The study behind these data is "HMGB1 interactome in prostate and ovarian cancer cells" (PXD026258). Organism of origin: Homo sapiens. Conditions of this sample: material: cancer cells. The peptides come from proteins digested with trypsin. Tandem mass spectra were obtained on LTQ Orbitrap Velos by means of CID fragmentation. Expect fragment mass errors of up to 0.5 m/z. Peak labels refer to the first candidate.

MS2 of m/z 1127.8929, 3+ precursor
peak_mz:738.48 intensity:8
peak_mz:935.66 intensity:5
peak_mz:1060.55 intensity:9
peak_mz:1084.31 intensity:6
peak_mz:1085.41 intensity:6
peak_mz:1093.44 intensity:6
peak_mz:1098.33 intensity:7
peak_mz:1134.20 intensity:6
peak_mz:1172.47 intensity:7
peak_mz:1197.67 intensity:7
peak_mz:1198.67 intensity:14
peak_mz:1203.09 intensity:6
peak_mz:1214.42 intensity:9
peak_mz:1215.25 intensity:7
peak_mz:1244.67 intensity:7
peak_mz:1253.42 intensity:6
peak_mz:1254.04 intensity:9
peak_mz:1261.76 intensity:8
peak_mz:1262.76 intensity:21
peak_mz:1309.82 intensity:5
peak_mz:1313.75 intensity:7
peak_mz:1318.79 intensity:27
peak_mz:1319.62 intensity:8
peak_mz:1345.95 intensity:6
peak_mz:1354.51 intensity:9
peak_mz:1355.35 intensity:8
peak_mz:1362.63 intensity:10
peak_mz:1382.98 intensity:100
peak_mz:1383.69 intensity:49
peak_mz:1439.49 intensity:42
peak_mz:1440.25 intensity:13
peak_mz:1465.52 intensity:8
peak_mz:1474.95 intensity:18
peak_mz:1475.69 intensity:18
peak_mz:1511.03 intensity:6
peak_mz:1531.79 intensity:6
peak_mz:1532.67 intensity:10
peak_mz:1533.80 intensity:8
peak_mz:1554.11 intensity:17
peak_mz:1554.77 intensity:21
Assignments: y13++ or y7-NH3+ at 738.48; b21++ at 1084.31; y24-H2O++ at 1309.82; y24++ at 1318.79; y25++ at 1354.51; y12+ at 1362.63; y26++ at 1382.98; y27++ at 1439.49; y28++ at 1474.95; y13+ at 1475.69; y14+ at 1532.67; y14+ isotope at 1533.80; y30++ at 1554.11
Call: FQSAAIGALQEASEAYLVGLFEDTN[+0.9840]LCAIHAK (confidence 0.50); FQSAAIGALQ[+0.9840]EASEAYLVGLFEDTNLCAIHAK (confidence 0.20); something else (confidence 0.30)